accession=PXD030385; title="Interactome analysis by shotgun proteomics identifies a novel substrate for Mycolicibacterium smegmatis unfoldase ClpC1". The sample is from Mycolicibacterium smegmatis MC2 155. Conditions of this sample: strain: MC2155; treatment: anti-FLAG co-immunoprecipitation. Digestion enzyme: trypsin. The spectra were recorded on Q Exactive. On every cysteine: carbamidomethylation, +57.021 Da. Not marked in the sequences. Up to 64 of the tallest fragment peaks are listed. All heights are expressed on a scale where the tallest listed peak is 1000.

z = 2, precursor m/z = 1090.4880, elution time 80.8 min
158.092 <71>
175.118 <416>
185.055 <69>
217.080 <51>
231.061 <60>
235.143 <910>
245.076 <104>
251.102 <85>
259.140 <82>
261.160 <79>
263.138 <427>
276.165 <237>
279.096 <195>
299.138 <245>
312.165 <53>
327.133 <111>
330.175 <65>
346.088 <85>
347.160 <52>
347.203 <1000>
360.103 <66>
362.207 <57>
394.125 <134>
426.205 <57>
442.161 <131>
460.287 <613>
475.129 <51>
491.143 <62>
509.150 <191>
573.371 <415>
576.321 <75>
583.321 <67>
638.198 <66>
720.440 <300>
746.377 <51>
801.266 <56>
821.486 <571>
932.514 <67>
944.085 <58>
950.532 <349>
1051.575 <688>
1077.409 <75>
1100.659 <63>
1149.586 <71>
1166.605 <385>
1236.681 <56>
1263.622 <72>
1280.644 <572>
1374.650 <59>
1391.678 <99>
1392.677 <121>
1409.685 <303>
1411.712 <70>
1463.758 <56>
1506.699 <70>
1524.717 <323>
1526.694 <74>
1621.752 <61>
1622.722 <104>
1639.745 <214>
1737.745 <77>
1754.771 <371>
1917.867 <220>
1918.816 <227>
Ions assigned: [(158.09, "y1-NH3"), (175.12, "y1"), (217.08, "int. DT"), (231.06, "int. DD"), (235.14, "a2"), (245.08, "int. DE"), (251.10, "int. YD-CO"), (259.14, "y2-NH3"), (261.16, "int. FL"), (263.14, "b2"), (276.17, "y2"), (279.10, "int. YD"), (299.14, "int. YY-CO"), (327.13, "int. YY"), (330.18, "y3-NH3"), (346.09, "int. DDD"), (347.20, "y3"), (360.10, "int. DDE"), (362.21, "int. TFL"), (394.13, "int. YDD"), (426.21, "b3"), (442.16, "int. YYD"), (460.29, "y4"), (475.13, "int. DDDE"), (509.15, "int. YDDD"), (573.37, "y5"), (720.44, "y6"), (821.49, "y7"), (932.51, "y8-H2O"), (950.53, "y8"), (1051.58, "y9"), (1149.59, "y10-NH3"), (1166.61, "y10"), (1263.62, "y11-NH3"), (1280.64, "y11"), (1391.68, "y12-H2O"), (1392.68, "y12-H2O 13C"), (1409.69, "y12"), (1506.70, "y13-H2O"), (1524.72, "y13"), (1622.72, "y14-NH3"), (1639.75, "y14"), (1737.75, "y15-NH3"), (1754.77, "y15")]
Proposed peptides:
#1 VYYDDDENDTETFLIATR, secure
PTMs: none
Molecular formula: C95H138N22O37
Mass error: +1.0 ppm
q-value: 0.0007
Source protein: Transcription elongation factor GreA (greA, A0R2X1)
Location: 94-111
Residues whose order the peaks leave open: V1-Y2